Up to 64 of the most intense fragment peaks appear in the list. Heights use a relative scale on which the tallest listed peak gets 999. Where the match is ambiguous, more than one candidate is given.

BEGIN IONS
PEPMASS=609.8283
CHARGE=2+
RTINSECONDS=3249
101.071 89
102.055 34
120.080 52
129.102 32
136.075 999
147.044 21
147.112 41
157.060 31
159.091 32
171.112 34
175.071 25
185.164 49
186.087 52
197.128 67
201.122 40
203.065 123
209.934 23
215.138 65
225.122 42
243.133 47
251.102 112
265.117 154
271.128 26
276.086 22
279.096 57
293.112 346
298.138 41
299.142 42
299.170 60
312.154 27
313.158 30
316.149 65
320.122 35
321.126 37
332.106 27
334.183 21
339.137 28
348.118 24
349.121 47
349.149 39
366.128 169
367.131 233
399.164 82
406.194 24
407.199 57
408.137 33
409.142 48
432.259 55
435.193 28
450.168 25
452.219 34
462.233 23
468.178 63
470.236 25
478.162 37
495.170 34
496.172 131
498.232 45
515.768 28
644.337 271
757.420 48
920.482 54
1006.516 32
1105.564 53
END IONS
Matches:
1) IGQYIPDWVK, 99%
Mods: none
Chemical formula: C59H87N13O15
Precursor mass error: -2.0 ppm
Matched intensity: 42%
Bonds covered: 7 of 9
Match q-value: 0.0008
Measured neutral mass: 1217.642 Da
Fragment ions:
m/z 101.07: Imm-Q
m/z 129.10: y1-H2O
m/z 136.08: Imm-Y
m/z 147.11: y1
m/z 159.09: Imm-W
m/z 171.11: b2
m/z 299.17: b3
m/z 349.15: internal GQY
m/z 399.16: internal PDW
m/z 432.26: y3
m/z 462.23: b4
m/z 498.23: internal PDWV
m/z 515.77: y8-H2O++
m/z 644.34: y5
m/z 757.42: y6
m/z 920.48: y7
m/z 1105.56: y9

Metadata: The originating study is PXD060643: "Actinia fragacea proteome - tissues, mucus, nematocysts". Origin (species): Actinia fragacea. Recorded for this sample: extract: SDT buffer protein extract, trypsin digest. Digestion protease: trypsin. The measurements were made on Q Exactive HF.